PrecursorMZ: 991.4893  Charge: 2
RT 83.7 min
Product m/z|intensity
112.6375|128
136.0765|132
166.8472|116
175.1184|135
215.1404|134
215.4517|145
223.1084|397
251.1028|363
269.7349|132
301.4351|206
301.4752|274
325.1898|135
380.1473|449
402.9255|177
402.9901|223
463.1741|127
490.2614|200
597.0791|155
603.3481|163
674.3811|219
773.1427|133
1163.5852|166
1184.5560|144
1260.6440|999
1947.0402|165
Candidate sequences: {"SYELTQPSSESVALGNTAK": 0.90}
Modified residues: none | Cleavages seen: 7 of 18 | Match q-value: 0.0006 | Measured neutral mass: 1980.964 Da
Annotated peaks: Imm-Y at 136.0765, internal LT at 215.1404, a2 at 223.1084, b2 at 251.1028, b3 at 380.1473, y5 at 490.2614, y6 at 603.3481, y7 at 674.3811, y12 at 1163.5852, y13 at 1260.6440

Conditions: The sample analysed here came from Sus scrofa domesticus. Proteins were digested with trypsin. Note that the data were acquired on Q Exactive HF with HCD fragmentation.